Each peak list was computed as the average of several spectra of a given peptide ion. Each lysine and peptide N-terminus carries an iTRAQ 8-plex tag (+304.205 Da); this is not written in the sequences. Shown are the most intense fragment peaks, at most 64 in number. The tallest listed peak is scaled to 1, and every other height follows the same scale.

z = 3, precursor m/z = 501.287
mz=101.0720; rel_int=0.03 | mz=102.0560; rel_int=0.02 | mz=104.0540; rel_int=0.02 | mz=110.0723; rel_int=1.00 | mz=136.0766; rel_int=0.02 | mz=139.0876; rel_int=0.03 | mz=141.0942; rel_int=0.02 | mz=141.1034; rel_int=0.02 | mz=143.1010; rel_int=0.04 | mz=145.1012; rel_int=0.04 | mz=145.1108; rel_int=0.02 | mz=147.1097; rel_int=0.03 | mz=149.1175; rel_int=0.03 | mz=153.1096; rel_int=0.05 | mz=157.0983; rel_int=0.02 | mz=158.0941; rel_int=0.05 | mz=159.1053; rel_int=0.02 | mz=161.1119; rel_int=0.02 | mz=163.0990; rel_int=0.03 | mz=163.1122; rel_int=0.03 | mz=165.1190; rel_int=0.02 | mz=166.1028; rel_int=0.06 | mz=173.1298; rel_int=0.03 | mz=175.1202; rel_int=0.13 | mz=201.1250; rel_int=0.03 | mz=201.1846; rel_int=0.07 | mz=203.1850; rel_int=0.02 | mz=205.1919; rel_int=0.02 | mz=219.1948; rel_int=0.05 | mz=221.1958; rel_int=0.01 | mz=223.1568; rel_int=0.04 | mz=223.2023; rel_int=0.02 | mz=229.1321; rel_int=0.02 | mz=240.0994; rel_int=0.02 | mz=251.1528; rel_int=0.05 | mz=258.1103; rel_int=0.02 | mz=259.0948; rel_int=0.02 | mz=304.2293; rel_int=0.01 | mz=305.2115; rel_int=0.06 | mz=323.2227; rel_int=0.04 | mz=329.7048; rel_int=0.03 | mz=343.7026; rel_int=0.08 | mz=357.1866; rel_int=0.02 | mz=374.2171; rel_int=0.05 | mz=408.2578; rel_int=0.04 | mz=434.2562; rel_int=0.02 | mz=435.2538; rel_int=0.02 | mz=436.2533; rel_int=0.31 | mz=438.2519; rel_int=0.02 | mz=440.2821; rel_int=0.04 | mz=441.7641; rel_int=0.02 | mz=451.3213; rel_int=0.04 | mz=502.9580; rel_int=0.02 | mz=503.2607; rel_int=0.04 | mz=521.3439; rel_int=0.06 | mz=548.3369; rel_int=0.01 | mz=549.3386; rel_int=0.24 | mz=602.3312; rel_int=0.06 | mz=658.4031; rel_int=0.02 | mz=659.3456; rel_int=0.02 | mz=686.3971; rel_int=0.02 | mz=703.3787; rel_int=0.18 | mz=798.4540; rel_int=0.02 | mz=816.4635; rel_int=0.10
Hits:
* MLHLTVEQAR [99%]
Modifications: only the fixed ones | Formula: C58[13C]7H112N19[15N]O18S | Bonds covered: 8 of 9 | Protein: Nucleoside diphosphate kinase (ndk, P0A763) | Protein positions: 39-48 | Order taken from the database: Q8-A9
Fragment matches: y1 +R at 175.1202 | y3 +QA at 374.2171 | y4 +E at 503.2607 | y5 +V at 602.3312 | y6 +T at 703.3787 | y7 +L at 816.4635 | b1 +M at 436.2533 | b2 +L at 549.3386 | b3 +H at 686.3971 | b3^2+ at 343.7026 | y1-NH3 at 158.0941 | y2-NH3 at 229.1321 | y3-NH3 at 357.1866 | y7-H2O at 798.4540 | b5-H2O^2+ at 441.7641 | a1 at 408.2578 | a2 at 521.3439 | a3 at 658.4031 | internal TV-CO at 173.1298 | internal TV at 201.1250 | internal LH-CO at 223.1568 | internal EQ-H2O at 240.0994 | internal LH at 251.1528 | internal EQ at 258.1103 | imm. Q at 101.0720 | imm. E at 102.0560 | imm. M at 104.0540 | imm. H at 110.0723 | tag ion at 305.2115

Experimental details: Species sampled: Escherichia coli. Precursor fragmentation: HCD.